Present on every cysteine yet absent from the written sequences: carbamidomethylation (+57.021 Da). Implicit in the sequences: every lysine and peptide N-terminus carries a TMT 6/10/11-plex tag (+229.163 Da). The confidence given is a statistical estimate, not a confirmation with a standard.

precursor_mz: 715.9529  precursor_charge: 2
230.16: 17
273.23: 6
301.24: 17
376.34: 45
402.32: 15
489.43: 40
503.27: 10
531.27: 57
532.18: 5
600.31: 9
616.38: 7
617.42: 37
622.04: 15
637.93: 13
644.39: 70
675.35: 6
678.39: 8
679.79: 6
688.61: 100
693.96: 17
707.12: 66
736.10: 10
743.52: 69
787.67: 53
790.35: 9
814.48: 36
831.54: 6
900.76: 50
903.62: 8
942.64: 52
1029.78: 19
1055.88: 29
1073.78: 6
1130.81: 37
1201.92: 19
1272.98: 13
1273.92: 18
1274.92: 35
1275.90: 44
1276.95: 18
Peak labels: 376.34 = y1, 489.43 = y2, 617.42 = y3, 688.61 = y4, 787.67 = y5, 900.76 = y6, 1029.78 = y7, 1130.81 = y8, 301.24 = b1, 402.32 = b2, 531.27 = b3, 644.39 = b4, 743.52 = b5, 814.48 = b6, 942.64 = b7, 1055.88 = b8, 600.31 = y3-NH3, 273.23 = a1, 503.27 = a3, 616.38 = a4, 707.12 = prec-H2O++, 532.18 = b3 isotope
Rank 1: ATELVAQLK
Confidence in the match: 99%
Precursor error: +0.2 ppm
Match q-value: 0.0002
From protein: Alpha-actinin A (PAPYR_10900, A0ABQ8U4V7)
Protein positions: 261-269
Species: Paratrimastix pyriformis
Precursor neutral mass: 1429.891 Da

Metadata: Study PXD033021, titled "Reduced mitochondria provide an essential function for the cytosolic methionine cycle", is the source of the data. The material is from Paratrimastix pyriformis. Sample conditions: material: cells; tmt channels: differential centrifugation subcellular fractions (LOPIT). The proteins were cleaved with trypsin. The fragmentation method was CID, and the measurements were made on Orbitrap Fusion. MS2 resolution: low (0.5 m/z tolerance).